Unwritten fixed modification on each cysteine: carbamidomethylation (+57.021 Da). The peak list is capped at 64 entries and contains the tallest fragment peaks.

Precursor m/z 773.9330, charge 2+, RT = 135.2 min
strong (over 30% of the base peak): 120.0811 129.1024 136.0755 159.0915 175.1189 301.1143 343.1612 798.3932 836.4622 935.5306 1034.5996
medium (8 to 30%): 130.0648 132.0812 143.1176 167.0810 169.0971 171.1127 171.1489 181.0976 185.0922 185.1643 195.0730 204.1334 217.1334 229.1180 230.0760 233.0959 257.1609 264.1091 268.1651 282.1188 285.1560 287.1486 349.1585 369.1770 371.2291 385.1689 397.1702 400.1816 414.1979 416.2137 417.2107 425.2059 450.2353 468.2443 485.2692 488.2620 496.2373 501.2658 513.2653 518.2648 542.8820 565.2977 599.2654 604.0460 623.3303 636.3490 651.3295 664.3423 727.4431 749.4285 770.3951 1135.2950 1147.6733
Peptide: VANDLVVSLAYQVR 0.99
Modifications: none
Elemental formula: C69H115N19O21
Calculated mass: 1545.8515 Da
Backbone bonds with an ion: 9 of 13
Source protein: Peptidyl-prolyl cis-trans isomerase (slyD, B4EYW7)
Species: Proteus mirabilis
Observed mass: 1545.851 Da
Order not fixed by the main ion series: V1-A2, A10-V13
Explained peaks:
- 935.5306: y8
- 836.4622: y7
- 1034.5996: y9
- 301.1143: AND internal
- 175.1189: y1
- 136.0755: Imm-Y
- 343.1612: NDL internal
- 171.1127: b2
- 400.1816: b4
- 636.3490: y5
- 143.1176: a2
- 749.4285: y6
- 485.2692: a5
- 513.2653: b5
- 1147.6733: y10
- 496.2373: b5-NH3
- 371.2291: VSLA internal
- 414.1979: ANDL internal
- 285.1560: b3
- 257.1609: a3

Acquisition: Species in the dataset: Candida albicans and Proteus mirabilis HI4320. Conditions of this sample: strain: HI4320; medium: KBM cell culture medium; treatment: none (unconditioned medium); time: 5 h. Digest: trypsin. The mass spectrometer was Q Exactive HF.